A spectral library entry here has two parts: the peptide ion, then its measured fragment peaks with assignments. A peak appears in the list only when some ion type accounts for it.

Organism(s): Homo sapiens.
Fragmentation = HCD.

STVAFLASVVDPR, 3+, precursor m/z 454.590
[743.4013, 32] (y7)
[672.3700, 61] (y6)
[654.3583, 15] (y6-H2O)
[585.3359, 36] (y5)
[506.2614, 14] (b5)
[488.2514, 36] (b5-H2O)
[486.2674, 51] (y4)
[387.2002, 24] (y3)
[359.1938, 28] (b4)
[341.1828, 20] (b4-H2O)
[332.1967, 32] (internal AFL)
[318.1823, 30] (internal VAF)
[288.1563, 22] (b3)
[272.1721, 999] (y2)
[270.1452, 46] (b3-H2O)
[255.1449, 40] (y2-NH3)
[254.1623, 26] (y2-H2O)
[219.1131, 45] (internal AF)
[191.1185, 22] (internal AF-CO)
[189.0877, 31] (b2)
[187.1081, 23] (internal SV)
[175.1193, 112] (y1)
[171.1132, 18] (internal VA)
[171.0767, 23] (b2-H2O)
[161.0922, 33] (a2)
[159.1130, 60] (internal SV-CO)
[158.0926, 16] (y1-NH3)
[120.0811, 82] (imm(F))
Chance of being right: 90%

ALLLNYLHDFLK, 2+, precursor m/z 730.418
[1313.7217, 61] (b11)
[1275.7073, 242] (y10)
[1200.6410, 85] (b10)
[1162.6234, 570] (y9)
[1145.6044, 57] (y9-NH3)
[1053.5702, 80] (b9)
[1049.5393, 875] (y8)
[1032.5149, 114] (y8-NH3)
[938.5424, 38] (b8)
[935.4968, 388] (y7)
[772.4340, 360] (y6)
[721.9073, 47] (p-NH3++)
[694.9008, 44] (y11++)
[688.4012, 66] (b6)
[671.3757, 53] (b6-NH3)
[659.3497, 456] (y5)
[641.3397, 89] (y5-H2O)
[638.3572, 245] (y10++)
[581.8156, 231] (y9++)
[529.2419, 50] (internal YLHD)
[528.2540, 42] (internal NYLH)
[525.2728, 120] (y8++)
[522.2915, 237] (y4)
[513.2444, 118] (internal LHDF)
[508.3128, 44] (b5-NH3)
[504.2809, 48] (y4-H2O)
[411.2958, 61] (b4)
[407.2644, 183] (y3)
[400.1602, 67] (internal HDF)
[391.1963, 91] (internal LNY)
[383.3005, 40] (a4)
[366.1761, 44] (internal LHD)
[341.2177, 97] (internal LLN)
[298.2118, 843] (b3)
[260.1964, 102] (y2)
[253.0926, 71] (internal HD)
[228.1340, 70] (internal LN)
[227.1749, 142] (internal LL)
[199.1801, 194] (internal LL-CO)
[185.1281, 999] (b2)
[157.1333, 582] (a2)
[147.1125, 231] (y1)
[130.0861, 126] (y1-NH3)
[129.1022, 111] (y1-H2O)
[120.0808, 56] (imm(F))
[110.0714, 50] (imm(H))
Chance of being right: 99%

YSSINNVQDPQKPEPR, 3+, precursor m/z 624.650
[854.9327, 371] (y15++)
[851.4720, 729] (y7)
[811.9206, 469] (y14++ iso1)
[811.4264, 377] (y14++)
[767.9129, 149] (y13++)
[711.3645, 688] (y12++)
[654.3392, 196] (y11++)
[498.2719, 480] (y4)
[426.2458, 121] (y7++)
[320.1268, 205] (b3-H2O)
[272.1723, 572] (y2)
[251.1058, 85] (b2)
[233.0923, 127] (b2-H2O)
[229.0936, 113] (internal NN)
[223.1091, 420] (a2)
[136.0762, 999] (imm(Y))
Chance of being right: 99%